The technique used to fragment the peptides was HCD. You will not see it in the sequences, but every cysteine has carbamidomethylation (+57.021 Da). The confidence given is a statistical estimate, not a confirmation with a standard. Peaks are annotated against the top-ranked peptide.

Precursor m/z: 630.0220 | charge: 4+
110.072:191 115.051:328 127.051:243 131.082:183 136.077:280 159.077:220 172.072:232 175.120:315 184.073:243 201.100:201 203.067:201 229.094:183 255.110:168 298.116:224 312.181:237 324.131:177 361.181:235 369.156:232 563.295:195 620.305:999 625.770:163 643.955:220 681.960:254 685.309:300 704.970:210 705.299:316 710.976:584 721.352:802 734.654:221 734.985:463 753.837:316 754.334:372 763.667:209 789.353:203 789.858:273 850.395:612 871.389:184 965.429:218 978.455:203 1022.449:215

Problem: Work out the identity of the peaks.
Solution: 175.120 is y1, 312.181 is y2, 620.305 is y6, 721.352 is y7, 361.181 is y7++, 850.395 is y8, 978.455 is y9, 685.309 is y13++, 753.837 is y14++, 789.353 is y15++, 1022.449 is y19++, 681.960 is y19+++, 710.976 is y20+++, 734.654 is y21+++, 763.667 is y22+++, 115.051 is b2, 172.072 is b3, 229.094 is b4, 298.116 is b5-H2O, 369.156 is b6-H2O, 201.100 is a4, 625.770 is precursor-NH3++++, 131.082 is internal SA-CO, 159.077 is internal SA, 203.067 is internal SD, 110.072 is imm H, 136.077 is imm Y, 734.985 is y21+++ isotope, 754.334 is y14++ isotope, 789.858 is y15++ isotope

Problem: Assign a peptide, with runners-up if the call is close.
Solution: GGGGSASDSTYAHGNGYQETGGGHHR
Estimated confidence: 0.99

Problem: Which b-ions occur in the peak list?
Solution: b2, b3 and b4.

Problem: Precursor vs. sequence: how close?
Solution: Taking 630.0185 as the calculated m/z, the error equals +5.5 ppm.

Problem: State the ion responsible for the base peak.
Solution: m/z 620.305 is y6: the last 6 residues (GGGHHR), charge 1+.